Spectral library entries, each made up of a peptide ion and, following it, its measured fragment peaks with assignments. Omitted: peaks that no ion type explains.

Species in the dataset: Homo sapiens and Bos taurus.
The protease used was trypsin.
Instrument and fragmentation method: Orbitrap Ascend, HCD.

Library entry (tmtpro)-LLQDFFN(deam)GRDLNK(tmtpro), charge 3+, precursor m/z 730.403
305.212 : 8 <tag ion>
418.290 : 17 <b1>
451.319 : 7 <y1>
503.796 : 100 <y6²⁺>
531.380 : 7 <b2>
552.320 : 5 <y7-H2O²⁺>
561.313 : 17 <y7²⁺>
565.361 : 6 <y2>
659.437 : 5 <b3>
678.438 : 7 <y3>
708.379 : 38 <y9²⁺>
724.735 : 10 <prec-NH3³⁺>
756.898 : 7 <y10-H2O²⁺>
774.458 : 33 <b4>
886.480 : 7 <y12²⁺>
921.515 : 7 <b5>
1006.589 : 10 <y6>
1183.606 : 37 <b7>
Confidence in the match: very high, 99%